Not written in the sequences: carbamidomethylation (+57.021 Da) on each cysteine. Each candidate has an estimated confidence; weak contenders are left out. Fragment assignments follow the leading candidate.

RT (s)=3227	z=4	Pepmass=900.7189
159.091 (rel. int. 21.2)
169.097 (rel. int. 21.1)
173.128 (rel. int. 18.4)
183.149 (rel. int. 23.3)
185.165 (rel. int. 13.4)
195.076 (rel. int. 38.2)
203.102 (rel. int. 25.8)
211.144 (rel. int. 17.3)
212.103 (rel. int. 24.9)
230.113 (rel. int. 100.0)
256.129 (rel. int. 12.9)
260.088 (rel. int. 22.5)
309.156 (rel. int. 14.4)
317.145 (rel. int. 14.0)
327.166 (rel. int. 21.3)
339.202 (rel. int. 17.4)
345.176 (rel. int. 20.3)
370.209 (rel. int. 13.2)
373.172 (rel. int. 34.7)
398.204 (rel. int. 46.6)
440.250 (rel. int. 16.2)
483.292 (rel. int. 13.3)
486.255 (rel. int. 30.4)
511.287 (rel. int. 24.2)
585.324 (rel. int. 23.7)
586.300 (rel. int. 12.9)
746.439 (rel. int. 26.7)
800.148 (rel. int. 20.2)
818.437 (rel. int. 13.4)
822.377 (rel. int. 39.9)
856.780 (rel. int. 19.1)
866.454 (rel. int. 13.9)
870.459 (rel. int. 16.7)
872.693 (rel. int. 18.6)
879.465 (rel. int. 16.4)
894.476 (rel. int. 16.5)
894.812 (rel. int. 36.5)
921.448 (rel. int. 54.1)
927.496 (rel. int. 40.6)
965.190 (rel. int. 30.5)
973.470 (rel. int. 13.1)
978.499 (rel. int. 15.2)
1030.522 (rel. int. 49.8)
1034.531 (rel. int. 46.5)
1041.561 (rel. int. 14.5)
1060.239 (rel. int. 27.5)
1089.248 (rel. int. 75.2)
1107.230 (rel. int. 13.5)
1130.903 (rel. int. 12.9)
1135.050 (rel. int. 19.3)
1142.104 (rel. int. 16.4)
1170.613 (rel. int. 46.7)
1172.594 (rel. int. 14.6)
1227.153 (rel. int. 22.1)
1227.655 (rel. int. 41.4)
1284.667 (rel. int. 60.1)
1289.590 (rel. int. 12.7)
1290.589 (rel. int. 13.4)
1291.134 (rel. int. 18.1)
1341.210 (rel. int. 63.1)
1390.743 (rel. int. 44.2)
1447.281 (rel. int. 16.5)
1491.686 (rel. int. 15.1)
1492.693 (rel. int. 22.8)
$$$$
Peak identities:
y7: 822.38
y8 +V: 921.45
y9 +L: 1034.53
y10++ +H: 586.30
y18++: 973.47
y21++ +SHV: 1135.05
y24++ +AQI: 1291.13
y29+++: 1030.52
b2 +IP: 211.14
b5 +ASA: 440.25
b6 +A: 511.29
b24-H2O++: 1170.61
a2: 183.15
a6: 483.29
internal ASA-H2O: 212.10
internal ASA: 230.11
internal PAS: 256.13
internal PASA: 327.17
internal PLQ: 339.20
internal QGLA: 370.21
internal PASAA: 398.20
Plausible peptides:
  IPASAAPLQGLAQISHVQFGAGDQAHLVAVCTESR, probability 90%
PTMs: only the fixed ones
Calculated mass: 3598.8314 Da
Intensity explained: 37%
Protein: LD30416p (l(2)05287, Q95RG7)
Position in protein: 755-789
Protein's organism: Drosophila melanogaster
Neutral mass: 3598.846 Da
Residues the ladder does not order: I1-P2, A3-A5, P7-L11, A12-I14, S15-V17, Q18-A25, A29-R35

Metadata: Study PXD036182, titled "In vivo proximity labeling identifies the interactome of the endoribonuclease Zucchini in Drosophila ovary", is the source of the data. Source organism: Drosophila melanogaster. Experimental condition: material: ovary; genotype: transgenic Zucchini-TurboID; treatment: bait: Zucchini-TurboID; extract: streptavidin-enriched biotinylated peptides. Peptides were produced with trypsin as the protease. These are HCD spectra acquired on Orbitrap Eclipse.